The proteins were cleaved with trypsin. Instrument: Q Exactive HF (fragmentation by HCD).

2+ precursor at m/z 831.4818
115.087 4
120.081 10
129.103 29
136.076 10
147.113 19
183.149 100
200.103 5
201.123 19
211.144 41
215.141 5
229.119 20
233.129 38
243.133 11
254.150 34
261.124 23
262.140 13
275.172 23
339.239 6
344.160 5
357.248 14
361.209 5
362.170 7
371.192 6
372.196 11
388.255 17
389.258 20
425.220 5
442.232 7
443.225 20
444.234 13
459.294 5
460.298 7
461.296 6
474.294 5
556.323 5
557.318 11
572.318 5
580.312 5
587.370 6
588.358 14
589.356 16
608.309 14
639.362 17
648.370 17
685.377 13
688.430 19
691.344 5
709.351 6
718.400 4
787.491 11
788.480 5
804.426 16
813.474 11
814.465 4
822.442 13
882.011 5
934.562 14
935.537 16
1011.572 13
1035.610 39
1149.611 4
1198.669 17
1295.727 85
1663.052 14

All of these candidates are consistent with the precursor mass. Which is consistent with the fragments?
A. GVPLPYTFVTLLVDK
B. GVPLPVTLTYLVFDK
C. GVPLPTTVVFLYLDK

GVPLPYTFVTLLVDK, candidate A. The matched b and y ions number 13 for A, 6 for B and 7 for C.

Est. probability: 99%
Assignments: F immonium 120.081, a2 129.103, Y immonium 136.076, y1 147.113, b3 254.150, y2 262.140, int(PYT-H2O) 344.160, y3 361.209, int(PYT) 362.170, y4 474.294, y5 587.370, int(PYTFV) 608.309, y11-H2O(2+) 639.362, y11(2+) 648.370, y6 688.430, y7 787.491, y8 934.562, y9 1035.610, y10 1198.669, y11 1295.727